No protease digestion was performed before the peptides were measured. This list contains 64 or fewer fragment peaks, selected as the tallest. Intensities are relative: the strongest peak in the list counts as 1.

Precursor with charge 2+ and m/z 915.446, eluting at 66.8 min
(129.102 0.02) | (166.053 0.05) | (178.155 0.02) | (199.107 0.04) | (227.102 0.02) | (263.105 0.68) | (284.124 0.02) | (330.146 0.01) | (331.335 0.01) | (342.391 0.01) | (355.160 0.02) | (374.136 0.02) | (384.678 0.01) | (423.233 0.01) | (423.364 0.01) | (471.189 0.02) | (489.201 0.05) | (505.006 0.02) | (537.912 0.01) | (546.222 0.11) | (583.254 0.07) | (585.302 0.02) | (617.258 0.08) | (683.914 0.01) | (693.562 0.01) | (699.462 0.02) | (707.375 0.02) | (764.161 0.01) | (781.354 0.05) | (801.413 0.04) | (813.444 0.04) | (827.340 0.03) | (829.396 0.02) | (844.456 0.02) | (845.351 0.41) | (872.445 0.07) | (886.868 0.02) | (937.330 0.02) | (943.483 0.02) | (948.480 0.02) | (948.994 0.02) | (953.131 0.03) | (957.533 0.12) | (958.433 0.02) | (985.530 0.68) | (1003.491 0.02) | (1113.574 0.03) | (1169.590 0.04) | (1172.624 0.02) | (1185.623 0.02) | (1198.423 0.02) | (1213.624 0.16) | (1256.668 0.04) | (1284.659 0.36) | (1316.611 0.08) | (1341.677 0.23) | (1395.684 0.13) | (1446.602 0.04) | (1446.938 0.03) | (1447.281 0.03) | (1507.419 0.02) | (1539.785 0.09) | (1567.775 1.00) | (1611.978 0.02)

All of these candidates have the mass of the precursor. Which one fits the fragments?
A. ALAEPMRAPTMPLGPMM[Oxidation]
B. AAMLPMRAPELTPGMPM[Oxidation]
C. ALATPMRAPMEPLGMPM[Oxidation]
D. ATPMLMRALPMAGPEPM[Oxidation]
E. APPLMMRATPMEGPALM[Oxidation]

Candidate D: ATPMLMRALPMAGPEPM[Oxidation]. In terms of matched b and y ions, the counts are 3 for A, 3 for B, 5 for C, 16 for D and 1 for E.

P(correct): 98%
Assignments: 1567.78 b15+; 263.11 y2+; 985.53 b9+; 845.35 y8+; 1284.66 b12+; 1341.68 b13+; 1213.62 b11+; 957.53 a9+; 546.22 y5+; 1539.79 a15+; 1316.61 y12+; 617.26 y6+; 872.45 b8+; 583.25 internal PMAGPE; 489.20 y4+; 781.35 y8-CH4SO+; 166.05 y1+; 1256.67 a12+; 199.11 y2-CH4SO+; 801.41 b7+; 827.34 y8-H2O+; 1185.62 a11+; 958.43 y9+; 227.10 internal PE; 829.40 y15++; 844.46 a8+; 471.19 y4-H2O+; 284.12 internal GPE; 374.14 y3-H2O+; 355.16 internal AGPE; 330.15 internal TPM